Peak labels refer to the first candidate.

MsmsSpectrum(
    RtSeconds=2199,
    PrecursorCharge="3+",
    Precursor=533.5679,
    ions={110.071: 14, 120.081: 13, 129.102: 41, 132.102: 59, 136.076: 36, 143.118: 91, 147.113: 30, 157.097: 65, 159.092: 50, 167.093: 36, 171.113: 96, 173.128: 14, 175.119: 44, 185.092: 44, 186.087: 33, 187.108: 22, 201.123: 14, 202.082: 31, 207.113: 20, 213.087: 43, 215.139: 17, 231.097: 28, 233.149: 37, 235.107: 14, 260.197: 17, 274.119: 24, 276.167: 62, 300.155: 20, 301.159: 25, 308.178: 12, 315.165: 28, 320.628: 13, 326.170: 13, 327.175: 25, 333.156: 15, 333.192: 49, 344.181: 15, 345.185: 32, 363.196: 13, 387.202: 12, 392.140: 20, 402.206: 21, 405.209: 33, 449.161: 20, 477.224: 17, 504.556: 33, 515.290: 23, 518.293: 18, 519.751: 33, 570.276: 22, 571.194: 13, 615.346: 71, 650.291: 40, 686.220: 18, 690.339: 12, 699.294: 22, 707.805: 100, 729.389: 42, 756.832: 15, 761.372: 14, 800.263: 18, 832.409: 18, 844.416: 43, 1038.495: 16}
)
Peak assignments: 175.119 is y1, 276.167 is y2, 405.209 is y3, 518.293 is y4, 615.346 is y5, 308.178 is y5^2+, 729.389 is y6, 844.416 is y7, 1038.495 is y8, 519.751 is y8^2+, 570.276 is y9^2+, 650.291 is y10^2+, 707.805 is y11^2+, 504.556 is y12^3+, 185.092 is b2, 387.202 is y3-18, 699.294 is y11-17^2+, 157.097 is a2, 326.170 is int. LET-18, 344.181 is int. LET, 571.194 is int. DC[+57.0215]TH[+57.0215], 110.071 is immonium H
Proposed peptide: SPDC[+57.0215]TH[+57.0215]DNPLETR
Match probability: 90%
Mods: carbamidomethylation on C4 and carbamidomethylation on H6
Elemental formula: C63H99N21O26S
Share of listed intensity explained: 39%
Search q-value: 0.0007
Protein match: Sodium/potassium-transporting ATPase subunit alpha (ATP1A3, F1MR06)
Protein's organism: Bos taurus

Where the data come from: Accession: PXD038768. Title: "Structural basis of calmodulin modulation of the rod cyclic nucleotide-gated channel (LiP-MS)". The sample under study is from Bos taurus. Rod outer segments in LiP buffer, calmodulin titration, 5 min proteinase K or water, boiled, deoxycholate, TCEP/iodoacetamide, trypsin/Lys-C, C18 cleanup; Easy-nLC 1200 C18 120 min gradient, Orbitrap Exploris 480, 41-window DIA; pooled DDA for library. Experimental condition: material: rod outer segment membranes. Cleavage enzyme: trypsin. Mass spectrometer: Orbitrap Exploris 480. Fragmentation method: HCD.